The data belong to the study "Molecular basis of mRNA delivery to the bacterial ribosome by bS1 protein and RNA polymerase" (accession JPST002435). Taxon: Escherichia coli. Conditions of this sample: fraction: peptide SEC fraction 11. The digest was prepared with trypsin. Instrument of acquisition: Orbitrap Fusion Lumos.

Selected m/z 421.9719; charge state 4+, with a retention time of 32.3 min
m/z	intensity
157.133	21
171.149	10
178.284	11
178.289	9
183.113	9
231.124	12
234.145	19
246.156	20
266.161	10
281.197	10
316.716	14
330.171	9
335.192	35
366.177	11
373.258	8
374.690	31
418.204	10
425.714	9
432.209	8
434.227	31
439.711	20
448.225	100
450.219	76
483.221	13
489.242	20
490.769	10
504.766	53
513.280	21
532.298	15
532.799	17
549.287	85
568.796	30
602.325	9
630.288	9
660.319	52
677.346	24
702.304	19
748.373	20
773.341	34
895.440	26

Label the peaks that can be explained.
448.225 b(7)^2, 549.287 y(5), 450.219 y(4), 504.766 b(8)^2, 660.319 y(6)-NH3, 335.192 y(3), 374.690 b(6)^2, 568.796 b(9)^2, 895.440 b(7), 677.346 y(6), 748.373 b(6), 439.711 b(7)-NH3^2, 234.145 y(2), 483.221 int(PQQE), 366.177 b(6)-NH3^2, 266.161 b(2), 630.288 int(PQQEF), 330.171 y(6)-H2O^2, 432.209 y(4)-H2O

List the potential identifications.
KHPQQEFLQVDTSK
How sure: high

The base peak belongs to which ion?
Ion: b(7)^2. m/z: 448.225. Corresponds to the first 7 residues (KHPQQEF), charge 2+.